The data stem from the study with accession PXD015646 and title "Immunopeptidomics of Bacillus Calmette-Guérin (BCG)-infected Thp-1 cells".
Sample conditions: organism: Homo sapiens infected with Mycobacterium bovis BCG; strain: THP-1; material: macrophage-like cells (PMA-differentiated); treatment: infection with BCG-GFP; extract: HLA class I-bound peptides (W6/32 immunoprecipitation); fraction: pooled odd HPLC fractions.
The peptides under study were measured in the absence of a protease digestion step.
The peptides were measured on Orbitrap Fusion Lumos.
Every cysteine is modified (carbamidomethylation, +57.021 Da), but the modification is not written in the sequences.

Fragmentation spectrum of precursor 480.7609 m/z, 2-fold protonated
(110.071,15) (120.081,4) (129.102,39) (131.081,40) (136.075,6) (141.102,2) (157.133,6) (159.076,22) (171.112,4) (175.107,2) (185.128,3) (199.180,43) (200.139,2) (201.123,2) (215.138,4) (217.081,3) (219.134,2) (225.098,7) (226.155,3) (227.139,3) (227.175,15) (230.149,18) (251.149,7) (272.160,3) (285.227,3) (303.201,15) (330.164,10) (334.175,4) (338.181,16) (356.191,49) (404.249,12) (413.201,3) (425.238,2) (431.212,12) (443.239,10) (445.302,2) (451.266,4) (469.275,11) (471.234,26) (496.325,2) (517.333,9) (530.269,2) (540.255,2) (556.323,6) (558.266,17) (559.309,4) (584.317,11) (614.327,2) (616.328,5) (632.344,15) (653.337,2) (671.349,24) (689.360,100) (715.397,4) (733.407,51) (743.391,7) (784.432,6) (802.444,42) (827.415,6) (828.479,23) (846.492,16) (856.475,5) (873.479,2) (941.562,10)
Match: SALGYLHSL
Match confidence: toss-up
Runners-up: SALGYLHSI [toss-up]
Measured neutral mass: 959.507 Da
Assigned peaks, assuming the first: imm. H (110.071), a2 (131.081), imm. Y (136.075), int AL-CO (157.133), b2 (159.076), int LG (171.112), int AL (185.128), y2-H2O (201.123), y2 (219.134), int HS (225.098), int LH (251.149), b3 (272.160), int LGY (334.175), y3-H2O (338.181), y3 (356.191), y4-H2O (451.266), y4 (469.275), int GYLH (471.234), y5-H2O (614.327), y5 (632.344), y6-H2O (671.349), y6 (689.360), y7-H2O (784.432), y7 (802.444), y8 (873.479)